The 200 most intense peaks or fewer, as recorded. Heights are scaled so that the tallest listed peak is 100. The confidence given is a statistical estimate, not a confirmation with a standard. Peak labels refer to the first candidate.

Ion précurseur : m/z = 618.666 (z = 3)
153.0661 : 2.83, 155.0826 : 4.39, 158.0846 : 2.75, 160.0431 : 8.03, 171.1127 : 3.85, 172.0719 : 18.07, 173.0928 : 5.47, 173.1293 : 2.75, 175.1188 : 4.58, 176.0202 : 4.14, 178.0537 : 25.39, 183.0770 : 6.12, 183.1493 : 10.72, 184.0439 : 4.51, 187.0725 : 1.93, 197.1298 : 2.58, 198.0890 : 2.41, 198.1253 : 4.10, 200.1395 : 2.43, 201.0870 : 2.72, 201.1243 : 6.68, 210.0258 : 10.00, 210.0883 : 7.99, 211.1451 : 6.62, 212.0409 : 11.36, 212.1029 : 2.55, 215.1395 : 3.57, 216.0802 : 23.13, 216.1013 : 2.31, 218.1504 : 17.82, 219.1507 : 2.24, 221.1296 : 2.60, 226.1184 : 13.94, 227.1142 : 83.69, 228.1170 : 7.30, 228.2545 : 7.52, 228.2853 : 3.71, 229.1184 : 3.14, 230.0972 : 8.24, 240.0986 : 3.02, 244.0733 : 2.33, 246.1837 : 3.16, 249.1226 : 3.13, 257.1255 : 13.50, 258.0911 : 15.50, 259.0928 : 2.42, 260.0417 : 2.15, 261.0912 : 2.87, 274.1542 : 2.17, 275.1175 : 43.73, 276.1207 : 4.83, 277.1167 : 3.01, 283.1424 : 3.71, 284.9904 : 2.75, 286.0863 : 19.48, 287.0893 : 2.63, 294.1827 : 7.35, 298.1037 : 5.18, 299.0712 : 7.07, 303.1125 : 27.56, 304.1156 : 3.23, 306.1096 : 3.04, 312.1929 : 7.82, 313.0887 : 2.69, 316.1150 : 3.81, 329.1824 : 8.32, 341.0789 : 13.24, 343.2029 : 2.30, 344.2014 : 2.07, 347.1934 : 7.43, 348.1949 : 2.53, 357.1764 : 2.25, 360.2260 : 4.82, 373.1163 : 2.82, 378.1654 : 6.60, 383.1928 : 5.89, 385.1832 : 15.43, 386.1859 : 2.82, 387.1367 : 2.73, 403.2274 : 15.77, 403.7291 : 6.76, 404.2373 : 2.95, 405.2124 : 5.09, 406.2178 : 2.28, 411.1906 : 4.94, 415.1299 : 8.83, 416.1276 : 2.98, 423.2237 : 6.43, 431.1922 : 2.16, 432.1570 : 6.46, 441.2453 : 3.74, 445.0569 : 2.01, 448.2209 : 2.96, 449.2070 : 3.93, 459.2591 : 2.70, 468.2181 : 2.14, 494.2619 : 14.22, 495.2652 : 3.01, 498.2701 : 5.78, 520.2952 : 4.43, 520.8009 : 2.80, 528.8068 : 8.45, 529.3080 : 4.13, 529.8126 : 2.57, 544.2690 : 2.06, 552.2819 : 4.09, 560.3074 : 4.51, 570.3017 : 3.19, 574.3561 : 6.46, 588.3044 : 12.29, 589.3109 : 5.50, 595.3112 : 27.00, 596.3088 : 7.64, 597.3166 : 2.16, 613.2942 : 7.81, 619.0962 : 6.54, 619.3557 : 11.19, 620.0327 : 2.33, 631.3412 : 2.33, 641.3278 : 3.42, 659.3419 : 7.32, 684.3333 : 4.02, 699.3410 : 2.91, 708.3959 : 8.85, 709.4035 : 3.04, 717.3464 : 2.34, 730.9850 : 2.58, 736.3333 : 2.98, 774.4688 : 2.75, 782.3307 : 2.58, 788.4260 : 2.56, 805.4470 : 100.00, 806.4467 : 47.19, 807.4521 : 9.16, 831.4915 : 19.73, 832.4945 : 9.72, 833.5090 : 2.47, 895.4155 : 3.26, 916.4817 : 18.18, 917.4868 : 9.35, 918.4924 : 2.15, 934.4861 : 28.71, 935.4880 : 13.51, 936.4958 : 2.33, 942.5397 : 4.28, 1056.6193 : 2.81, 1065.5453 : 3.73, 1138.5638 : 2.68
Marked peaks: b2-17 at 240.0986, y2 at 246.1837, b2 at 257.1255, y3-17 at 343.2029, y3 at 360.2260, b3 at 385.1832, b3 iso1 at 386.1859, b4 at 498.2701, y10-17^2+ at 520.2952, y10-17^2+ iso1 at 520.8009, y10^2+ at 528.8068, y10^2+ iso1 at 529.3080, y10^2+ iso2 at 529.8126, y5 at 574.3561, b5 at 613.2942, b6 at 684.3333, y7 at 774.4688, y8 at 831.4915, y8 iso1 at 832.4945, b8 at 895.4155, y9-17 at 942.5397, y10 at 1056.6193
Ranked matches:
* [+57.0215]-AQQLDANPQGSLTLNVK [0.40]

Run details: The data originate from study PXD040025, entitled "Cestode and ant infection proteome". Derived from Temnothorax nylanderi. For digestion, trypsin was used. Spectra from Q Exactive HF, fragmentation method HCD.